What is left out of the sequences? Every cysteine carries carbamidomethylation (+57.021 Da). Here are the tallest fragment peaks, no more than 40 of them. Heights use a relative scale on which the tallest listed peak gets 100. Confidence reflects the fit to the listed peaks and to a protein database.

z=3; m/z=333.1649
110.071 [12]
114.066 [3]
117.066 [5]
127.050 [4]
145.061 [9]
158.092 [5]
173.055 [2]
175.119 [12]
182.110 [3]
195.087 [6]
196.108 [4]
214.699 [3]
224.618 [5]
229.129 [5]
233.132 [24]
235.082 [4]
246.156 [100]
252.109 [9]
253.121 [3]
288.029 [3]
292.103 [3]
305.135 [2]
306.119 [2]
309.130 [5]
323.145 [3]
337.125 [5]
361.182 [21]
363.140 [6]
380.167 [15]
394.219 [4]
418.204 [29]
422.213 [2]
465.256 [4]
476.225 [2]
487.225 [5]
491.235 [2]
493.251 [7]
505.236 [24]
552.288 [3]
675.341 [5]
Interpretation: ANHGLSGDAR
Assignment confidence: 99%
Modifications: none
Intensity explained: 82%
Backbone bonds with an ion: 7 of 9
From protein: C-phycocyanin alpha subunit (cpcA, Q54715)
Measured neutral mass: 996.473 Da
Fragment assignments:
110.071 [12] <imm(H)>
114.066 [3] <n/a>
117.066 [5] <int. SG-CO>
127.050 [4] <int. SG-H2O>
145.061 [9] <int. SG>
158.092 [5] <a2>
173.055 [2] <int. GD>
175.119 [12] <y1>
182.110 [3] <n/a>
195.087 [6] <int. HG>
196.108 [4] <n/a>
214.699 [3] <n/a>
224.618 [5] <n/a>
229.129 [5] <y2-NH3>
233.132 [24] <n/a>
235.082 [4] <n/a>
246.156 [100] <y2>
252.109 [9] <int. NH>
253.121 [3] <y5++>
288.029 [3] <n/a>
292.103 [3] <n/a>
305.135 [2] <b3-H2O>
306.119 [2] <b3-NH3>
309.130 [5] <int. NHG>
323.145 [3] <b3>
337.125 [5] <n/a>
361.182 [21] <y3>
363.140 [6] <b4-NH3>
380.167 [15] <b4>
394.219 [4] <n/a>
418.204 [29] <y4>
422.213 [2] <int. NHGL>
465.256 [4] <a5>
476.225 [2] <b5-NH3>
487.225 [5] <y5-H2O>
491.235 [2] <n/a>
493.251 [7] <b5>
505.236 [24] <y5>
552.288 [3] <n/a>
675.341 [5] <y7>

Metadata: Derived from Synechocystis sp. PCC 6803. The study combined ribosome profiling and deep proteomics to identify nested genes in the cyanobacterium Synechocystis sp. PCC 6803. FLAG-tagged proteins, including nested-gene products and their host-gene products, with sfGFP-FLAG as control, were expressed from a rhamnose-inducible plasmid and subjected to anti-FLAG co-immunoprecipitation in triplicate. Recorded for this sample: strain: PCC 6803; material: cells; genotype: wild type with plasmid pVZ322S expressing Slr1079-3xFLAG; treatment: bait: Slr1079-3xFLAG; time: 24 h after rhamnose induction; medium: CD medium (high-density cultivation); extract: anti-FLAG co-immunoprecipitation eluate. enzyme=trypsin. The experiment used Q Exactive HF as its mass spectrometer. Fragment m/z values are singly charged equivalents where a charge could be assigned, and as recorded otherwise.